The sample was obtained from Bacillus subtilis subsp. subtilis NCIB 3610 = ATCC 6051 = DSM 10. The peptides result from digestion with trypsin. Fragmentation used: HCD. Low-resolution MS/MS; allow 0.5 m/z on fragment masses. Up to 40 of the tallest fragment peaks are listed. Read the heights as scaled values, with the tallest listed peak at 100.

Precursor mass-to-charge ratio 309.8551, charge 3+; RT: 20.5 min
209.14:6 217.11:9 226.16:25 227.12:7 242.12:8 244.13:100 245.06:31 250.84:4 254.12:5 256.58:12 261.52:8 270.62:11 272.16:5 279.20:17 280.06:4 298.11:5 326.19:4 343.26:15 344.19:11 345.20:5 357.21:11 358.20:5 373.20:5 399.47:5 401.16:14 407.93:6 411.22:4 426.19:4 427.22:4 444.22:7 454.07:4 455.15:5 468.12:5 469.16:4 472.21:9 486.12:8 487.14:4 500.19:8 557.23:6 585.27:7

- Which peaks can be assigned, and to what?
  244.13  y2
343.26  y3
242.12  b2
357.21  b3
486.12  b4
585.27  b5
226.16  y2-H2O
326.19  y3-NH3

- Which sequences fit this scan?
  LKDEVVPK (99%)

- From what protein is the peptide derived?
  ATP-dependent protease ATPase subunit ClpY (clpY, P39778), residues 46 to 53.

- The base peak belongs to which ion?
  The identity of the m/z 244.13 peak is y2: the last 2 residues (PK), charge 1+.

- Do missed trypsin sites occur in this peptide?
  Yes, 1: after K2.

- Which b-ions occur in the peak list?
  b2, b3, b4 and b5.